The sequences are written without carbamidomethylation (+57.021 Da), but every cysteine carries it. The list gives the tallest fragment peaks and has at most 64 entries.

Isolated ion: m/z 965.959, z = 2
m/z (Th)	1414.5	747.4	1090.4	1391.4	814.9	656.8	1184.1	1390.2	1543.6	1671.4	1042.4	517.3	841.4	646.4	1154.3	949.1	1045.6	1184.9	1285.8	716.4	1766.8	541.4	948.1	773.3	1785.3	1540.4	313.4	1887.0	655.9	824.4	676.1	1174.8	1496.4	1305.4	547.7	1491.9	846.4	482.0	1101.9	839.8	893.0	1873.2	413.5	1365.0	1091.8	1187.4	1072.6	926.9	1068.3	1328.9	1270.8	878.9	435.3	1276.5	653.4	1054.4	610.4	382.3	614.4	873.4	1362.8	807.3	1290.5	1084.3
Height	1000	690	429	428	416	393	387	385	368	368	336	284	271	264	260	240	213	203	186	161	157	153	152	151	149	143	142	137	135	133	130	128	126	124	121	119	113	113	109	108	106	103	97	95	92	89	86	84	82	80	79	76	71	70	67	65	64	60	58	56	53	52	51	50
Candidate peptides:
1) AQIDINWDEVTEEQLQ, probability 99%
Formula: C83H127N21O32 | Monoisotopic mass: 1929.8956 Da | Backbone bonds with an ion: 9 of 15 | Cleavage: one end was not made by the enzyme
What each peak is: 313.4 b3; 517.3 y4; 541.4 b5; 646.4 y5; 747.4 y6; 824.4 b7-NH3; 841.4 b7; 846.4 y7; 1072.6 y9-H2O; 1090.4 y9; 1276.5 y10; 1285.8 b11; 1414.5 b12; 1543.6 b13; 1766.8 b15-H2O

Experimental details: The sample is from Verticillium longisporum. Conditions of this sample: strain: Vl43; material: culture supernatant (exoproteome); medium: simulated xylem medium; time: 4 days in test medium after 4 days pre-culture. Enzymatic digestion was performed using trypsin. Acquisition details: instrument LTQ Orbitrap Velos, fragmentation CID. Low-resolution MS/MS; allow 0.5 m/z on fragment masses.